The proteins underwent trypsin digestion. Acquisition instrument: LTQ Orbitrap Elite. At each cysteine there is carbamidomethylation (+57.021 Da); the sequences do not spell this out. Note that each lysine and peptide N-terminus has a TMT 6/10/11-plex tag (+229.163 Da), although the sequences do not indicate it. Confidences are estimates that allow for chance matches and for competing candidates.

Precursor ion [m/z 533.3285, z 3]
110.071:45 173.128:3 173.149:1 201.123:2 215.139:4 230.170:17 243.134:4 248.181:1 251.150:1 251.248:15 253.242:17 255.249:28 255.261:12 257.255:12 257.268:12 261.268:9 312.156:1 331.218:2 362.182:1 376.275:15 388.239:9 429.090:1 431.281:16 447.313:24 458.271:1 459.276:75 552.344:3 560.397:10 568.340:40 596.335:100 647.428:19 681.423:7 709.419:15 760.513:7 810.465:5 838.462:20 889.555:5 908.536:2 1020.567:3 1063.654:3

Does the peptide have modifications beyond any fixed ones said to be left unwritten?
No, there is none to report.

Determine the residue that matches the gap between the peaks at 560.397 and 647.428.
Gap of 87.031 observed, consistent with residue mass 87.032 for serine (S).

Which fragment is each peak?
y1+ +K at 376.275 | y2+ +A at 447.313 | y3+ +L at 560.397 | y4+ +S at 647.428 | y5+ +L at 760.513 | y6+ +E at 889.555 | b1+ +T at 331.218 | b2+ +G at 388.239 | b3+ +A at 459.276 | b4+ +H at 596.335 | b5+ +L at 709.419 | b6+ +E at 838.462 | b8-H2O+ at 1020.567 | a3+ at 431.281 | a4+ at 568.340 | a5+ at 681.423 | a6+ at 810.465 | internal LS-CO at 173.128 | internal LS at 201.123 | internal LE-CO at 215.139 | internal LE at 243.134 | internal HL at 251.150 | immonium H at 110.071 | intact tag at 230.170

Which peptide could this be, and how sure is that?
TGAHLELSLAK
Assignment confidence: fairly high
Alternatives: TGAHIELSLAK (very low)

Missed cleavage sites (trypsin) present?
Zero.